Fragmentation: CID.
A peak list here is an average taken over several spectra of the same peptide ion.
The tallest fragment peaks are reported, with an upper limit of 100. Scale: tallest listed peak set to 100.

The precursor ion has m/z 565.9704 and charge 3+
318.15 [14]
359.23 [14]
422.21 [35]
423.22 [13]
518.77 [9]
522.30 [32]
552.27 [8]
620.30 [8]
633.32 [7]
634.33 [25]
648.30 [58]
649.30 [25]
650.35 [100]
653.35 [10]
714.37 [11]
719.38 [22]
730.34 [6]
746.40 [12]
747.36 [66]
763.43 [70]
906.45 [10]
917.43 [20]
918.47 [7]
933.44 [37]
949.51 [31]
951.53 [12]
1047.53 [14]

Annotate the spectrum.
359.23 -> y3+; 522.30 -> y4+; 650.35 -> y5+; 763.43 -> y6+; 949.51 -> y7+; 422.21 -> b4+; 648.30 -> b6+; 747.36 -> b7+; 933.44 -> b8+; 633.32 -> y5-NH3+; 746.40 -> y6-NH3+; 714.37 -> y12-NH3++; 730.34 -> b7-NH3+; 620.30 -> a6+; 719.38 -> a7+; 649.30 -> b6+ 13C

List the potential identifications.
1. NHGLPEVWLQYLAR [99%]

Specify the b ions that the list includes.
b4, b6, b7 and b8.

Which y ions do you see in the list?
y3, y4, y5, y6 and y7.

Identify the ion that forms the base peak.
mz=650.35; ion=y5+; description=the last 5 residues (QYLAR), charge 1+

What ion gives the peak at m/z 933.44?
Peak m/z 933.44 -> b8+: the first 8 residues (NHGLPEVW), charge 1+.